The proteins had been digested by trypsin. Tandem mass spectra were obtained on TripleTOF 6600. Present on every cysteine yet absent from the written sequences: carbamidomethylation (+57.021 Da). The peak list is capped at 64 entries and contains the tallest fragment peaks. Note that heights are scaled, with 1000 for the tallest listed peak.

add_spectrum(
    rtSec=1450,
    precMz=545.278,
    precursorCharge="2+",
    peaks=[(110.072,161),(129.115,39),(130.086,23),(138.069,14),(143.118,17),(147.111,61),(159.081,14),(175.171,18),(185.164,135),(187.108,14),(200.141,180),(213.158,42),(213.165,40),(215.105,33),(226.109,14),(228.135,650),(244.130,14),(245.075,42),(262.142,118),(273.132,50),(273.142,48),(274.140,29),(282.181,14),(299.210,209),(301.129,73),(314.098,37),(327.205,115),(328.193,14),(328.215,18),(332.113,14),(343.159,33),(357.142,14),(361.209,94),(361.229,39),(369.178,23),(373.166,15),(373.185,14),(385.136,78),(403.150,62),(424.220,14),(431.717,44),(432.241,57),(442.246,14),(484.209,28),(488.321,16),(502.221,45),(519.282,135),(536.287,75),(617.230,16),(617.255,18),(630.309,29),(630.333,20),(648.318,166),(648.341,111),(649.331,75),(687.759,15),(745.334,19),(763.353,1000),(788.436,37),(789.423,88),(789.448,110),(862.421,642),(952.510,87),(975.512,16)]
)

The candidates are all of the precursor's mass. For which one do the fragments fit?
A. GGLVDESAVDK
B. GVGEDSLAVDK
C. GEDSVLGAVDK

Choice A (GGLVDESAVDK).

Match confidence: 99%
Fragment ions:
147.111 y1 +K
262.142 y2 +D
361.209 y3 +V
432.241 y4 +A
519.282 y5 +S
648.318 y6 +E
763.353 y7 +D
862.421 y8 +V
431.717 y8++
975.512 y9 +L
228.135 b3 +GGL
327.205 b4 +V
442.246 b5 +D
130.086 y1-NH3
244.130 y2-H2O
630.309 y6-H2O
745.334 y7-H2O
373.166 y7-H2O++
424.220 b5-H2O
200.141 a3
299.210 a4
536.287 parent-H2O++
159.081 int. SA
185.164 int. LV-CO
187.108 int. VD-CO
213.158 int. LV
215.105 int. VD
245.075 int. DE
314.098 int. DES-H2O
328.193 int. LVD
332.113 int. DES
403.150 int. DESA
649.331 y6 isotope